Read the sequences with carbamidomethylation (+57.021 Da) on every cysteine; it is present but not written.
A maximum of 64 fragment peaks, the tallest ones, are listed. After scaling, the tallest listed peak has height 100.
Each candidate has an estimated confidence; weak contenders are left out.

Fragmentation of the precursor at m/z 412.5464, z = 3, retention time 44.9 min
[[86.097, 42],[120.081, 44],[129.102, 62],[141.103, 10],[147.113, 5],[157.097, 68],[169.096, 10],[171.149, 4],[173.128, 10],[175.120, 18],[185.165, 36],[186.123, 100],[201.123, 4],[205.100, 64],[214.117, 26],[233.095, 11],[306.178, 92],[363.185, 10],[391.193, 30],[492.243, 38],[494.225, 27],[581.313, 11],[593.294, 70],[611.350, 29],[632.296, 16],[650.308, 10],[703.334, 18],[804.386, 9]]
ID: NVVTTAGTTSER
Probability: 0.99
Close rivals: none found
Mods: none; Formula: C49H86N16O21; Calculated mass: 1234.6153 Da; Intensity explained: 38%; Backbone bonds with an ion: 6 of 11; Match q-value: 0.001; Protein match: Glutamate / aspartate ABC transporter-periplasmic binding protein (gltI, Q88NY2); Location: 155-166; Measured neutral mass: 1234.617 Da; Residues whose order the peaks leave open: N1-V2, V3-A6, S10-E11
Identified fragments:
175.120  y1 +R
391.193  y3 +SE
492.243  y4 +T
593.294  y5 +T
650.308  y6 +G
214.117  b2 +NV
632.296  y6-H2O
703.334  y7-H2O
804.386  y8-H2O
186.123  a2

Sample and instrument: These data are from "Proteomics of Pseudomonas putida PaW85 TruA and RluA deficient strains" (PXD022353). Sample organism: Pseudomonas putida KT2440. Recorded for this sample: strain: PaW85 (KT2440 isogenic); material: whole cells; genotype: truA deletion; medium: M9 glucose + casamino acids; time: mid-log phase. The enzyme used for digestion was trypsin. Mass spectrometer used: LTQ Orbitrap XL.